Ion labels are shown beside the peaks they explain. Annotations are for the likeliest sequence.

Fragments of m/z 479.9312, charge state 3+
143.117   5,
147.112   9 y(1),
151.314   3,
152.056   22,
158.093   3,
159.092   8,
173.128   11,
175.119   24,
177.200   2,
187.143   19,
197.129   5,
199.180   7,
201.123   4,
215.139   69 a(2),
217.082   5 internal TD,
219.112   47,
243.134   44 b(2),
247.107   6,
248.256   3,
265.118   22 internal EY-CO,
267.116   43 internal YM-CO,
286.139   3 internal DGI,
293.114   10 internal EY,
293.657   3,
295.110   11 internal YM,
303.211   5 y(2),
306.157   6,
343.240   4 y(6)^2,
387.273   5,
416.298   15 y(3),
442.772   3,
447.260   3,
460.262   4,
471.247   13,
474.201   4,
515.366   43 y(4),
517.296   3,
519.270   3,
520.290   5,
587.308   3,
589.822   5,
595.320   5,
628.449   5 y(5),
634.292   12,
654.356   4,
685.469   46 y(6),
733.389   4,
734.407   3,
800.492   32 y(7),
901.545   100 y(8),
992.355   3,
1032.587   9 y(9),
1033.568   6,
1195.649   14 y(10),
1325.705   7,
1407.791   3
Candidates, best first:
  IEYMTDGIVLRK: 99%
Molecular formula: C64H108N16O19S | Precursor error: +1.4 ppm | Intensity explained: 64% | Protein match: RNA helicase (let-355, O01598) | Taxon: Caenorhabditis elegans | Order not fixed by the main ion series: I1-E2

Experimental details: In terms of species, the sample is from Caenorhabditis elegans. The proteins underwent trypsin digestion. The measurements were made on Q Exactive. Peaks come from MaxQuant's processed lists, in which most multiply charged fragments are given as 1+.